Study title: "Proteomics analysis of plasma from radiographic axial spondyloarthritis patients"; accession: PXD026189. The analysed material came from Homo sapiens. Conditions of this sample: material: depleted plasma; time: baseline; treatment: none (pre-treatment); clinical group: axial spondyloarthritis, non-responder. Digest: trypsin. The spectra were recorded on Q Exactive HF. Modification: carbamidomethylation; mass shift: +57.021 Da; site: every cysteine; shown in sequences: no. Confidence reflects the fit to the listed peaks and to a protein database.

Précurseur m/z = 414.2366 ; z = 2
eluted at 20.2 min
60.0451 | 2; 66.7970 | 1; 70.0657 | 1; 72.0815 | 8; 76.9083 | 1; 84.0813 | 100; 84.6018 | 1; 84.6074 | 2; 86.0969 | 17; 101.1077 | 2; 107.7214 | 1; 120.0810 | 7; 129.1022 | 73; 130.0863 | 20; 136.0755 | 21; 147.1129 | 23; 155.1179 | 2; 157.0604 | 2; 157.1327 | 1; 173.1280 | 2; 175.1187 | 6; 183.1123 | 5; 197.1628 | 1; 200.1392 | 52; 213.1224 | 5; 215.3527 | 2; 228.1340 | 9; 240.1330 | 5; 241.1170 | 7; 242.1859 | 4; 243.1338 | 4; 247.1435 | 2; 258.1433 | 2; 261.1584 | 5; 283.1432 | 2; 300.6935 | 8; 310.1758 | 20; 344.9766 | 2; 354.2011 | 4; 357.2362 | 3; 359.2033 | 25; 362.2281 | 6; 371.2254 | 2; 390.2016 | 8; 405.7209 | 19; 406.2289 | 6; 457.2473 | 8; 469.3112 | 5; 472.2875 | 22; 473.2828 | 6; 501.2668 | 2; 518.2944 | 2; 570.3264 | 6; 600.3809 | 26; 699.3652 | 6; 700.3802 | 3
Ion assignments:
213.1224  y2 +PP
310.1758  y3 +P
457.2473  y4 +F
699.3652  y6 +IE
242.1859  b2 +KI
371.2254  b3 +E
518.2944  b4 +F
354.2011  b3-NH3
501.2668  b4-NH3
101.1077  a1
405.7209  parent-NH3(2+)
70.0657  imm P
84.0813  imm K-NH3
86.0969  imm L/I
120.0810  imm F
Plausible peptides:
* KIEFPPP 65%